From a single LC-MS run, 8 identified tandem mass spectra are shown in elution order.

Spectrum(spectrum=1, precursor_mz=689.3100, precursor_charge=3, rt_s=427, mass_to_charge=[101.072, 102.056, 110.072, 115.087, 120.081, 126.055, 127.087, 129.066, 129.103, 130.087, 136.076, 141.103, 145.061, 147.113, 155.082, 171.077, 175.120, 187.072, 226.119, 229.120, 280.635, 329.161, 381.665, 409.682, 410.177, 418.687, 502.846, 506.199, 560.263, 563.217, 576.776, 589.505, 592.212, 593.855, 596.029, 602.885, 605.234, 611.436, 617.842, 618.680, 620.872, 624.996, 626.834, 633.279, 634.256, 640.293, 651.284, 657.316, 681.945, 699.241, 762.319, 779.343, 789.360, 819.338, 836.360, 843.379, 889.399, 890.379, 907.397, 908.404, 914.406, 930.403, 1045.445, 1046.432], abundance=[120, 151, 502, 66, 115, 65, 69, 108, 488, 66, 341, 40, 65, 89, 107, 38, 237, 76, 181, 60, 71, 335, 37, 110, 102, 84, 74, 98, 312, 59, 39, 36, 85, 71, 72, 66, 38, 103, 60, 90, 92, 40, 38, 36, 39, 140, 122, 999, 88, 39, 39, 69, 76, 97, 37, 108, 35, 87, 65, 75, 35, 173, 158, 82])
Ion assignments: 657.32 y(5) | 110.07 immonium H | 329.16 y(5) 2+ | 560.26 y(4) | 175.12 y(1) | 226.12 internal-PQ | 930.40 y(8) | 1045.45 y(9) | 102.06 immonium E | 640.29 b(13) 2+ | 651.28 b(6) | 101.07 a(1) | 409.68 b(8)-H2O 2+ | 843.38 y(7) | 129.07 internal-GA | 410.18 b(8)-NH3 2+ | 506.20 b(4)-NH3 | 819.34 b(8)-NH3 | 890.38 b(9)-NH3 | 418.69 b(8) 2+ | 187.07 internal-EG | 908.40 b(9) 13C | 280.64 y(4) 2+ | 779.34 b(7) | 145.06 internal-SG | 907.40 b(9) | 229.12 internal-LD | 563.22 b(5)-NH3 | 762.32 b(7)-NH3 | 634.26 b(6)-NH3 | 836.36 b(8) | 381.67 b(7)-NH3 2+ | 633.28 b(6)-H2O | 889.40 b(9)-H2O
Ranked matches:
* QQHEGAQGALDSGEPPQC[Carbamidomethyl]R with an M+1 precursor: highly likely, 90%
Cleavages seen: 11 of 18; Neutral mass: 2064.908 Da (M+1 peak); Order not shown by the fragments: Q1-A6, P16-C18

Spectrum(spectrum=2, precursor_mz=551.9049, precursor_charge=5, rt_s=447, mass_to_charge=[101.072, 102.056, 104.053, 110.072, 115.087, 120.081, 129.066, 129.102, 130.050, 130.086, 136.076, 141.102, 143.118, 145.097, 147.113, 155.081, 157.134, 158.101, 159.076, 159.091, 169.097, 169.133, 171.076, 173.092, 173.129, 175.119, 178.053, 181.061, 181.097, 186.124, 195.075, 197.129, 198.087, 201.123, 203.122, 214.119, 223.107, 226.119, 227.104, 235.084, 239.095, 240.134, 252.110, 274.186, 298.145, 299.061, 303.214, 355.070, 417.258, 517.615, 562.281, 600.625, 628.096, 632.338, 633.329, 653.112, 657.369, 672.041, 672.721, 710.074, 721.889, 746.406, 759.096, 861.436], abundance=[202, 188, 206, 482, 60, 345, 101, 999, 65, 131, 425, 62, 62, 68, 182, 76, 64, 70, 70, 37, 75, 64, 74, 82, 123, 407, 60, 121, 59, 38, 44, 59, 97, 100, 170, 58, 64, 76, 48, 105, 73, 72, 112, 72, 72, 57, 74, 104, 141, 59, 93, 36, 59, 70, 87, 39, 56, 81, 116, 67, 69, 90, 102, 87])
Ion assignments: 110.07 immonium H | 175.12 y(1) | 120.08 immonium F | 104.05 immonium M | 102.06 immonium E | 203.12 a(2) | 417.26 y(3) | 746.41 y(6) | 633.33 y(5) | 861.44 y(7) | 672.04 y(16) 3+ | 303.21 y(2)
Ranked matches:
* MVNHFIAEFKRKHKKDISENKR: highly likely, 90%
Cleavages seen: 7 of 21; Neutral mass: 2754.488 Da; Order not shown by the fragments: M1-I6, A7-K15, S18-E19

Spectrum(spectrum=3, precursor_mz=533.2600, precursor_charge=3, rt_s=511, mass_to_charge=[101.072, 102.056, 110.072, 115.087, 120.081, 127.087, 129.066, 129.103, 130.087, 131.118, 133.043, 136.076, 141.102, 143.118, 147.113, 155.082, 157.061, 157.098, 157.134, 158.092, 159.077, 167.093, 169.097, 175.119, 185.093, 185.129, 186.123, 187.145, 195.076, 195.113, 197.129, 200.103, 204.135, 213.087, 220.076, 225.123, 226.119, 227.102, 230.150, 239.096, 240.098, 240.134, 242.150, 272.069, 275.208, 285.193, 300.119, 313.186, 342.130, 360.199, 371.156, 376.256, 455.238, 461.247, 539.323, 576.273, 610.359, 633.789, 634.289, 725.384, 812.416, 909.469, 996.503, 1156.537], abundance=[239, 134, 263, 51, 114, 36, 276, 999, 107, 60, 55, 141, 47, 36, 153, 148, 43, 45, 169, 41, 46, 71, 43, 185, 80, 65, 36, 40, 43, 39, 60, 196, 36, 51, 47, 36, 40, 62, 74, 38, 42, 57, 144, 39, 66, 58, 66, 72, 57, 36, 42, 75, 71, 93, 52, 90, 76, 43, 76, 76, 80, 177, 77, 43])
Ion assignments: 129.10 y(1)-H2O | 129.07 b(2) | 101.07 a(2) | 200.10 b(3) | 909.47 y(8) | 147.11 y(1) | 242.15 internal-GAL | 136.08 immonium Y | 130.09 y(1)-NH3 | 812.42 y(7) | 996.50 y(9) | 610.36 y(5) | 725.38 y(6) | 634.29 y(11)-NH3 2+ | 376.26 y(3) | 313.19 b(4) | 455.24 y(8) 2+ | 275.21 y(2) | 300.12 internal-PSD | 285.19 a(4) | 133.04 immonium C(cam) | 539.32 y(4) | 1156.54 y(10) | 633.79 y(11)-H2O 2+ | 371.16 internal-PSDA
Ranked matches:
* AGALQC[Carbamidomethyl]SPSDAYTKK with an M+1 precursor: highly likely, 90%
Cleavages seen: 13 of 14; Neutral mass: 1596.758 Da (M+1 peak); Order not shown by the fragments: A1-G2

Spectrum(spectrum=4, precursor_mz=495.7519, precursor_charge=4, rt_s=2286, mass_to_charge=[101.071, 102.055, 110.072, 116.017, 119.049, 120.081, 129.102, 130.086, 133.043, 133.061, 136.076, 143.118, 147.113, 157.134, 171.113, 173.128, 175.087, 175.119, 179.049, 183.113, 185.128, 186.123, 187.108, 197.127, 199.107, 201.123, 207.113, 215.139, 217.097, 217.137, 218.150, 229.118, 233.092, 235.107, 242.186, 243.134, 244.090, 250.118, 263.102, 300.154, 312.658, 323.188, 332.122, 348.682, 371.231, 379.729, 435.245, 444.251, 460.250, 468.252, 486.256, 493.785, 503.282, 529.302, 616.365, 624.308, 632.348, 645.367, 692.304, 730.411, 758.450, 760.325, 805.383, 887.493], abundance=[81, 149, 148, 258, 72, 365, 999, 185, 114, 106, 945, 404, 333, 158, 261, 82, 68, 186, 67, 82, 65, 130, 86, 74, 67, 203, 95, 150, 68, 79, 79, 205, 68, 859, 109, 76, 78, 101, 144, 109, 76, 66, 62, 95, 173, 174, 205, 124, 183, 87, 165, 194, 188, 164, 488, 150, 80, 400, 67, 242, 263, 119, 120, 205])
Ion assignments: 129.10 y(1)-H2O | 136.08 immonium Y | 645.37 y(6) | 147.11 y(1) | 758.45 y(7) | 887.49 y(8) | 435.25 y(8)-H2O 2+ | 201.12 y(2)-NH3 | 493.79 y(9) 2+ | 130.09 y(1)-NH3 | 460.25 y(4) | 379.73 y(7) 2+ | 371.23 b(3) | 486.26 b(4) | 529.30 y(10) 2+ | 102.06 immonium E | 444.25 y(8) 2+ | 805.38 y(14) 2+ | 760.33 b(6) | 133.04 immonium C(cam) | 242.19 b(2) | 300.15 internal-AVE | 101.07 immonium Q | 218.15 y(2) | 323.19 y(6) 2+
Ranked matches:
* KLEN[Deamidated]C[Carbamidomethyl]NYAVELGKNQAK: highly likely, 85%
* KLENC[Carbamidomethyl]N[Deamidated]YAVELGKNQAK: less likely, 10%
Cleavages seen: 12 of 16; Neutral mass: 1978.978 Da; Order not shown by the fragments: K1-L2, C5-N6, G12-K13, N14-Q15

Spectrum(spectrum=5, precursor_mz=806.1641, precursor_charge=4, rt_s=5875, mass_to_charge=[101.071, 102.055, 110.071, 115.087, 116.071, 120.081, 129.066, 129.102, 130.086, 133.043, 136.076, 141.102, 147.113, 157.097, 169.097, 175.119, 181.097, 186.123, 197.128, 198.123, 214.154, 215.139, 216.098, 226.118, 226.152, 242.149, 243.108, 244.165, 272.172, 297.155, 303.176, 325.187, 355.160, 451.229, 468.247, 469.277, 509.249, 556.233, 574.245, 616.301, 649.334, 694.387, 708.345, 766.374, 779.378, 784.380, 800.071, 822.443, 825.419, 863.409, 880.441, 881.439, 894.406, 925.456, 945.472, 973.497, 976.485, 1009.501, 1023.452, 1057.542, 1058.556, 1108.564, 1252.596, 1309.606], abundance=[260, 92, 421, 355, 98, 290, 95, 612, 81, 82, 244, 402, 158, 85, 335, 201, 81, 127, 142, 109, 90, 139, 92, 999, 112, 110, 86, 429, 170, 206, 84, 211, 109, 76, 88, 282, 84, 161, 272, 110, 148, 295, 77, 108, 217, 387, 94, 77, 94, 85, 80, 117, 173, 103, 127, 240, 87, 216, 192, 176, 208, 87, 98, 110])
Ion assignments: 129.10 y(1)-H2O | 244.17 y(2) | 110.07 immonium H | 784.38 b(8) | 694.39 y(6) | 120.08 immonium F | 469.28 y(4) | 574.25 b(6) | 101.07 immonium Q | 973.50 y(17) 2+ | 1009.50 b(10) | 325.19 internal-PQV | 297.16 internal-PAQ | 1057.54 y(19) 2+ | 556.23 b(6)-H2O | 147.11 y(1) | 649.33 y(17) 3+ | 881.44 b(9) | 766.37 b(8)-H2O | 825.42 y(14) 2+ | 1108.56 b(11) | 157.10 a(2) | 130.09 y(1)-NH3 | 880.44 y(15)-H2O 2+ | 822.44 y(7) | 451.23 internal-QPQP
Ranked matches:
* SPSSSQPLPQVPAPAQSQTQFHVQPQPQPK: highly likely, 90%
Cleavages seen: 12 of 29; Neutral mass: 3220.627 Da; Order not shown by the fragments: S1-Q6, P7-L8, P12-A13, P14-Q16, S17-V23, P25-Q26, P27-Q28

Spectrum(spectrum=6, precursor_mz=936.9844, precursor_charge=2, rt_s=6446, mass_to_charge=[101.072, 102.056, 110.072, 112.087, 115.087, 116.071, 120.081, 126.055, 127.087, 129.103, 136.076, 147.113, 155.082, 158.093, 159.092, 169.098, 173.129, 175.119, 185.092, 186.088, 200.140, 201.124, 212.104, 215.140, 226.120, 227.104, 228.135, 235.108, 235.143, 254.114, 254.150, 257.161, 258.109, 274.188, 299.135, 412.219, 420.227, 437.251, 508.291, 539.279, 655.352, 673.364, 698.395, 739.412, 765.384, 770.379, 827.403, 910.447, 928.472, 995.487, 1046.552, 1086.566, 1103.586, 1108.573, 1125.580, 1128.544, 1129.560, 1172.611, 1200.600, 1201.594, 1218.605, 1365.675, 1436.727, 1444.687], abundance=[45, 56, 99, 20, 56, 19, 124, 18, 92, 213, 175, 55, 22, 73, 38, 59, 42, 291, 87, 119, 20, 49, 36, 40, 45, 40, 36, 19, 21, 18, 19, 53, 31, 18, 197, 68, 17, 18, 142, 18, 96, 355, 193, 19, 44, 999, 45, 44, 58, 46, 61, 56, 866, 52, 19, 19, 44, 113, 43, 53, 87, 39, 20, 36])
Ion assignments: 770.38 b(7) | 1103.59 y(10) | 175.12 y(1) | 136.08 immonium Y | 508.29 y(4) | 186.09 b(2) | 127.09 internal-GP-CO | 158.09 a(2) | 1046.55 y(9) | 169.10 internal-PA | 928.47 p-NH3 2+ | 1086.57 y(10)-NH3 | 102.06 immonium E | 257.16 y(2)-NH3 | 1201.59 y(11)-NH3 13C | 1108.57 b(11) | 201.12 internal-LS | 995.49 b(10) | 101.07 immonium Q | 827.40 b(8) | 226.12 internal-GPA | 765.38 y(6) | 1200.60 y(11)-NH3 | 173.13 internal-LS-CO | 1365.68 b(13) | 228.14 internal-NL | 258.11 internal-QE | 155.08 internal-GP | 112.09 immonium R-NH3 | 1436.73 b(14) | 200.14 internal-NL-CO | 235.11 internal-AY | 539.28 internal-PALQE | 437.25 y(3) | 274.19 y(2) | 420.23 y(3)-NH3
Ranked matches:
* [Carbamyl]-AANLSRNGPALQEAYVR: almost certain, 98%
Cleavages seen: 9 of 16; Neutral mass: 1871.954 Da; Order not shown by the fragments: A1-A2, N3-N7, P9-A10, Q12-E13

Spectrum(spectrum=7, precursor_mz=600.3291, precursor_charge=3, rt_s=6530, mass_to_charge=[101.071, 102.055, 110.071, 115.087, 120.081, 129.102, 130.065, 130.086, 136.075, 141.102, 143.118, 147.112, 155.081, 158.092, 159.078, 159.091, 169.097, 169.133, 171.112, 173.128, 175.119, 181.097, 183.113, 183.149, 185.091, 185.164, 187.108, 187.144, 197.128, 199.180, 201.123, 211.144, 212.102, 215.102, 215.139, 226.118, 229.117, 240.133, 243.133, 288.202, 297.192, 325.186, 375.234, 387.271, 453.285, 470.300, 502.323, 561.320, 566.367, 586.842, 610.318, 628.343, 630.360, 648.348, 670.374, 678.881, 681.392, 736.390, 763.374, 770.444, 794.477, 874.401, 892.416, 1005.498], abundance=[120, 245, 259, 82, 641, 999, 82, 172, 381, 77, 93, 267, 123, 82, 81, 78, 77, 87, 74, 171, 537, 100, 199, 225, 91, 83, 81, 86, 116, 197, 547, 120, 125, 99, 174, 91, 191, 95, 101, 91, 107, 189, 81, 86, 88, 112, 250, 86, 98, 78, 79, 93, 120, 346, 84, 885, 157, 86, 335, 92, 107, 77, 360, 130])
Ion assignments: 678.88 y(13) 2+ | 201.12 a(2) | 175.12 y(1) | 648.35 b(13) 2+ | 102.06 a(1) | 229.12 b(2) | 630.36 y(12) 2+ | 288.20 y(2) | 736.39 y(14) 2+ | 670.37 y(13)-NH3 2+ | 158.09 y(1)-NH3 | 375.23 y(3) | 586.84 y(11) 2+
Ranked matches:
* EVVDPSGGRATLLESIR: almost certain, 99%
Cleavages seen: 9 of 16; Neutral mass: 1797.965 Da; Order not shown by the fragments: E1-V2, G7-L13

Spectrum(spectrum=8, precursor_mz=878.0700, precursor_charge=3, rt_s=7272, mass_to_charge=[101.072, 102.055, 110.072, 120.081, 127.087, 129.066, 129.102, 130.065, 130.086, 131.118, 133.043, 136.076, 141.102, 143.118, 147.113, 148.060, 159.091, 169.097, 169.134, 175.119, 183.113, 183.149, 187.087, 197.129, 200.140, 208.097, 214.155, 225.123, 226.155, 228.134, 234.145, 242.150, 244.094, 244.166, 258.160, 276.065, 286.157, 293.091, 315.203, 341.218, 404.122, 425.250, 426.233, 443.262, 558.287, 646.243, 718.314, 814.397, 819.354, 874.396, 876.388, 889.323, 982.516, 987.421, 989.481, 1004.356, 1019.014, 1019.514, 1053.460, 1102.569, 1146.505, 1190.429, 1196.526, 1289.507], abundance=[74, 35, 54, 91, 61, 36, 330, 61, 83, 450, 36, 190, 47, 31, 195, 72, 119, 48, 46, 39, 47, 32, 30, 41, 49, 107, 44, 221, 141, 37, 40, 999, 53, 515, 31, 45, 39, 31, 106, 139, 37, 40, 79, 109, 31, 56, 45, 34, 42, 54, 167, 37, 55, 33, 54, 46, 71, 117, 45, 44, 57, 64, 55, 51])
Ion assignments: 242.15 b(2) | 244.17 y(2) | 129.10 y(1)-H2O | 225.12 b(2)-NH3 | 147.11 y(1) | 876.39 y(8) | 226.16 y(2)-H2O | 341.22 b(3) | 159.09 immonium W | 443.26 y(4) | 315.20 y(3) | 130.09 y(1)-NH3 | 426.23 y(4)-NH3 | 101.07 immonium Q | 1146.51 y(20) 2+ | 989.48 y(9) | 874.40 y(16) 2+ | 244.09 internal-DQ | 200.14 internal-QV-CO | 169.10 internal-AP | 141.10 internal-AP-CO | 1053.46 y(19) 2+ | 276.07 internal-C[Carbamidomethyl]D | 718.31 y(6) | 1102.57 y(10) | 214.16 a(2) | 819.35 y(7) | 425.25 y(4)-H2O | 286.16 internal-VW | 228.13 internal-QV | 404.12 internal-C[Carbamidomethyl]DQ | 133.04 immonium C(cam) | 987.42 y(18)-NH3 2+ | 558.29 y(5) | 258.16 internal-VW-CO
Ranked matches:
* LQVWDQDSGRDDDLLGTC[Carbamidomethyl]DQAPK: almost certain, 99%
Cleavages seen: 14 of 22; Neutral mass: 2631.188 Da; Order not shown by the fragments: L1-Q2, D5-D7, S8-D13

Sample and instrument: Biological source: Homo sapiens. Experimental condition: material: peripheral blood mononuclear cells; treatment: inflammatory stimulation; extract: cytoplasmic protein fraction; method: Q Exactive, shotgun LC-MS/MS. Digestion of the proteins employed trypsin. Ions fragmented via HCD.